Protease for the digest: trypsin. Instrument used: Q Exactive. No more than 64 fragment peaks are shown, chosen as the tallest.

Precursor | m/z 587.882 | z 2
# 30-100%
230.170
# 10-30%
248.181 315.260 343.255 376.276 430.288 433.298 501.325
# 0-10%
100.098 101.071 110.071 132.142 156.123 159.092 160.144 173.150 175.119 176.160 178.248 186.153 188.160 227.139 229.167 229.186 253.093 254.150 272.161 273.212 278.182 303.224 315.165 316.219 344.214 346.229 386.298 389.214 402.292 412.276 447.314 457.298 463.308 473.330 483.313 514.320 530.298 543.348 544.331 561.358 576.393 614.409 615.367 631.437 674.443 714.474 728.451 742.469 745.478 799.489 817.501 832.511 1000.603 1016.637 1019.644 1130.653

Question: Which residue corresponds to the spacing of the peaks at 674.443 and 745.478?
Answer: Measured gap 71.035 versus residue mass 71.037: a match to alanine (A).

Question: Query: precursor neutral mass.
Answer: 1173.749 Da, calculated as (m/z − 1.00728) × 2.

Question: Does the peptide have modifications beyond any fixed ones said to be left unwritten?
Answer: Yes. What should be reported: a TMT 6/10/11-plex tag on the N-terminus and a TMT 6/10/11-plex tag on K7.

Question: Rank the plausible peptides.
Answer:
1) [+229.1629]-ISALQGK[+229.1629]	very strong, 99%

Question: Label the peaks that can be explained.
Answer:
  101.071 imm. Q
  230.170 tag ion
  254.150 internal-SAL-H2O
  272.161 internal-SAL
  315.260 a1
  343.255 b1
  376.276 y1
  402.292 a2
  412.276 b2-H2O
  430.288 b2
  433.298 y2
  473.330 a3
  483.313 b3-H2O
  501.325 b3
  543.348 y3-H2O
  544.331 y3-NH3
  561.358 y3
  614.409 b4
  674.443 y4
  714.474 a5
  728.451 y5-NH3
  742.469 b5
  745.478 y5
  799.489 b6
  832.511 y6